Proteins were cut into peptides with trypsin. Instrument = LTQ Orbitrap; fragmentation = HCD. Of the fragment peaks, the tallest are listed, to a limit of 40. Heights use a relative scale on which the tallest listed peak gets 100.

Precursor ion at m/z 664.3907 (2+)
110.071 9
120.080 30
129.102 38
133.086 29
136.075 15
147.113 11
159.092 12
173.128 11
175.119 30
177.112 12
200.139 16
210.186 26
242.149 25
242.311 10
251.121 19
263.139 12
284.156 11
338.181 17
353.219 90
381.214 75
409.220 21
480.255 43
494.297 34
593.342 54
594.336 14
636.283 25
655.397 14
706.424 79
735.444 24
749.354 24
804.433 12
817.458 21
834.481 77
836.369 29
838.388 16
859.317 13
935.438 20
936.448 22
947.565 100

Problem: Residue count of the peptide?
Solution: 12 residues long.

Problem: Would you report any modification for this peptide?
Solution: Yes. On the peptide: cyclisation to pyroglutamate on the N-terminus.

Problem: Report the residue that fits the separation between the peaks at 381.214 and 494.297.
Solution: The residue matching the gap of 113.083 is leucine or isoleucine (L/I), residue mass 113.084.

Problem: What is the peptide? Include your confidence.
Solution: (-17.03)-QIGVLQLIAAYR (prob. 0.99)

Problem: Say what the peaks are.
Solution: 136.08 imm Y, 175.12 y1, 242.15 internal-LQ, 338.18 y2, 353.22 a4, 381.21 b4, 409.22 y3, 480.26 y4, 494.30 b5, 593.34 y5, 706.42 y6, 735.44 b7, 817.46 y7-NH3, 834.48 y7, 947.57 y8

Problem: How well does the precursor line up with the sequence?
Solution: Referenced to the computed m/z of 664.3903, the error is +0.7 ppm.